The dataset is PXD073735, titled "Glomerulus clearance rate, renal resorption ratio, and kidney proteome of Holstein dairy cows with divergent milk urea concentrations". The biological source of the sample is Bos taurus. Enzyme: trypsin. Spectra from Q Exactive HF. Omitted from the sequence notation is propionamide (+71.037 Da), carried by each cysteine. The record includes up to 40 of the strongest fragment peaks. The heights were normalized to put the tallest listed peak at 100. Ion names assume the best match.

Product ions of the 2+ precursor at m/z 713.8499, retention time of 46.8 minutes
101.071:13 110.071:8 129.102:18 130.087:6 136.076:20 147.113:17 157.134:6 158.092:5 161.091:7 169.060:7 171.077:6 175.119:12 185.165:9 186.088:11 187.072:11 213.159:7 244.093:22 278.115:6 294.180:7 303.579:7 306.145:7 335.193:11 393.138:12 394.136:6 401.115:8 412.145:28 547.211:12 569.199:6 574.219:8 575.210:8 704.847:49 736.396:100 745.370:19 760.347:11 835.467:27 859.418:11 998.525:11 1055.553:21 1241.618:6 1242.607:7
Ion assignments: y1 +R = 175.119, y6 = 736.396, y7 +V = 835.467, y8 +Y = 998.525, y9 +G = 1055.553, y11 +GE = 1241.618, b2 +QG = 186.088, b2-NH3 = 169.060, b5-NH3 = 412.145, b6-NH3 = 575.210, a1 = 101.071, a2 = 158.092, parent-H2O 2+ = 704.847, internal GE = 187.072, internal GGE = 244.093, imm Y = 136.076
Best hit: QGGEGYVPTSYLR
P(correct): 99%
Chemical formula: C63H95N17O21
Theoretical neutral mass: 1425.6888 Da
Precursor error: -2.5 ppm
Intensity explained: 61%
From protein: Thyroid hormone receptor interactor 10 (TRIP10, A2VDU0)
Location: 587-599
Neutral mass: 1425.685 Da
Residues the ladder does not order: Q1-G2, G3-E4, P8-L12